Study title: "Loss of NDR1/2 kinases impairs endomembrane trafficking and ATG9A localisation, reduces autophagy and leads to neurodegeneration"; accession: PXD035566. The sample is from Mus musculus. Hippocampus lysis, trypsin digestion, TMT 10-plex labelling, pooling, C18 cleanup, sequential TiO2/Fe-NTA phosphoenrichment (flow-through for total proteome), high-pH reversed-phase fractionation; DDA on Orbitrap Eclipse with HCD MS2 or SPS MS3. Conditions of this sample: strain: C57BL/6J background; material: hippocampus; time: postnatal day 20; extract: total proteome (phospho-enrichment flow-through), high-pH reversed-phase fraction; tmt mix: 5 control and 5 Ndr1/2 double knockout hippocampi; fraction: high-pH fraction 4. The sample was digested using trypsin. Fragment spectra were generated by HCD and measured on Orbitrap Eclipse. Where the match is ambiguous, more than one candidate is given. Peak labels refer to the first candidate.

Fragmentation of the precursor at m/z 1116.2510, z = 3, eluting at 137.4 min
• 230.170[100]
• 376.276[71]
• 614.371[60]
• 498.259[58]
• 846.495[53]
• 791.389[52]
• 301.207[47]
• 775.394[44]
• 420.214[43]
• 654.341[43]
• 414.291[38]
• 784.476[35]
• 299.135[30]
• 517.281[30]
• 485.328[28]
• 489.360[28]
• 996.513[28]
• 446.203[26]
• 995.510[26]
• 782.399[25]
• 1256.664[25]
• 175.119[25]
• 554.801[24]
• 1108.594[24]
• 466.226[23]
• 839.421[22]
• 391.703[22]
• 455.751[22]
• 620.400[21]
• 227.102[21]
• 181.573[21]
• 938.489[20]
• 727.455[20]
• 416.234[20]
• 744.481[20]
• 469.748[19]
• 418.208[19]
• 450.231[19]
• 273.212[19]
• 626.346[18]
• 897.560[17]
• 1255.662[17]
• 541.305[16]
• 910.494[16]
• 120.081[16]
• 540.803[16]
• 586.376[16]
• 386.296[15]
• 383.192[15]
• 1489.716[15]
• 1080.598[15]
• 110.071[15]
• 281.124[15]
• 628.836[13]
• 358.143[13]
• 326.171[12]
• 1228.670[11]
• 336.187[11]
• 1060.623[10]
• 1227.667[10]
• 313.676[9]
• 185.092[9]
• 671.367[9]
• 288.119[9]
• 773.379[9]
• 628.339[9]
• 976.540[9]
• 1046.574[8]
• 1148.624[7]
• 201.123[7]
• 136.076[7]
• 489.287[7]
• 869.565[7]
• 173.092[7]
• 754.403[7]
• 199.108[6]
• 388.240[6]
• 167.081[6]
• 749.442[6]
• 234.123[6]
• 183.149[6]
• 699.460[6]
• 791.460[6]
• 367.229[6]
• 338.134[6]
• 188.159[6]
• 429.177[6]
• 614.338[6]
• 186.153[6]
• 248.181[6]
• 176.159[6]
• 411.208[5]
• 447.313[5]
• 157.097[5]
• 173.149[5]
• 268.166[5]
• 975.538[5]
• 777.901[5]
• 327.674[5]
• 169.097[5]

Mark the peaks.
y1 (376.276) | y2 (489.360) | y3 (620.400) | y4 (749.442) | y5 (846.495) | y6 (975.538) | y7 (1046.574) | b2 (416.234) | b3 (517.281) | b4 (654.341) | b4^2 (327.674) | b5 (782.399) | b5^2 (391.703) | b6 (839.421) | b6^2 (420.214) | b7 (938.489) | b7^2 (469.748) | b8 (995.510) | b8^2 (498.259) | b9 (1108.594) | b9^2 (554.801) | b10 (1255.662) | b10^2 (628.339) | b5-NH3^2 (383.192) | b6-H2O^2 (411.208) | a2 (388.240) | a3 (489.287) | a4 (626.346) | a5 (754.403) | a7 (910.494) | a9 (1080.598) | a10 (1227.667) | internal PSN-H2O (281.124) | internal TAD (288.119) | internal PSN (299.135) | internal PEM (358.143) | internal FPSN (446.203) | H immonium (110.071) | F immonium (120.081) | intact tag (230.170) | b10^2 M+1 (628.836) | b8 M+1 (996.513) | a10 M+1 (1228.670) | b10 M+1 (1256.664)

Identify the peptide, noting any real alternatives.
[TMT6plex]-GETHQGVGLFPSNFVTADLTAEPEMIK[TMT6plex]
Confidence in the match: firm

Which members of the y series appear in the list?
y1, y2, y3, y4, y5, y6 and y7.

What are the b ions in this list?
b2, b3, b4, b5, b6, b7, b8, b9 and b10.

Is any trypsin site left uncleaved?
The peptide contains none.